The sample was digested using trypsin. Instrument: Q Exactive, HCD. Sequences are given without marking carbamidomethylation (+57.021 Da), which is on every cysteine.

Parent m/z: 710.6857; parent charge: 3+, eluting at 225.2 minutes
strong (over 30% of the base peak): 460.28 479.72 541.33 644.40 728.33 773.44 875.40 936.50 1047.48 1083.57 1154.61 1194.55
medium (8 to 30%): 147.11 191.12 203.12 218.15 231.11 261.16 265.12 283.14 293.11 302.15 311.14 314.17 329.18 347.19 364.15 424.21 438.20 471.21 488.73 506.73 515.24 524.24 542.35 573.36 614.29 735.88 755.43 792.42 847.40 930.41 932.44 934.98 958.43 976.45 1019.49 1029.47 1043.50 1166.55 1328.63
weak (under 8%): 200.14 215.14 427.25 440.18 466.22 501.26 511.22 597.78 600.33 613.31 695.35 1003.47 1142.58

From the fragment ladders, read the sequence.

Precursor record: m/z 710.6857 | charge 3+ | neutral mass 2129.035 Da.

y-ion ladder, read starting at the C-terminus, from H2O plus a proton (19.018):
y1 147.11: +128.09 = K
y2 218.15: +71.04 = A
y3 347.19: +129.04 = E
y4 460.28: +113.09 = L/I
y5 573.36: +113.08 = L/I
y6 644.40: +71.04 = A
y7 773.44: +129.04 = E
y8 936.50: +163.06 = Y
y9 1083.57: +147.07 = F
y10 1154.61: +71.04 = A
MH+ minus the last y ion: 975.43 = a gap, not read here

Reading from the N-terminal end, the b series starts at a proton (1.007):
b? 614.29: +613.28 = a gap, not read here
b? 728.33: +114.04 = N
b? 875.40: +147.07 = F
b? 976.45: +101.05 = T
b? 1047.48: +71.03 = A
b? 1194.55: +147.07 = F

So far the sequence reads <gap 613.28>NFTAFYEALLEAK, with masses in place of the unread parts. L = Leu or Ile.

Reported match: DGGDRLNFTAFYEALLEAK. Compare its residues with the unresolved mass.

613.28 = DGGDRL (calculated 613.282)
The whole peptide comes to 2129.043 Da, against 2129.035 measured.

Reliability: high, 99%
Peak identities: 147.11 y1, 200.14 y2-H2O, 218.15 y2, 265.12 int YE-CO, 283.14 int FY-CO, 293.11 int YE, 311.14 int FY, 314.17 int EAL, 329.18 y3-H2O, 347.19 y3, 364.15 int YEA, 427.25 int EALL, 438.20 b8^2, 440.18 int FYE, 460.28 y4, 479.72 b9-H2O^2, 488.73 b9^2, 511.22 int AFYE, 515.24 b10-H2O^2, 524.24 b10^2, 573.36 y5, 597.78 b11^2, 614.29 b6, 644.40 y6, 728.33 b7, 755.43 y7-H2O, 773.44 y7, 847.40 a8, 875.40 b8, 936.50 y8, 958.43 b9-H2O, 976.45 b9, 1019.49 a10, 1029.47 b10-H2O, 1047.48 b10, 1083.57 y9, 1154.61 y10, 1166.55 a11, 1194.55 b11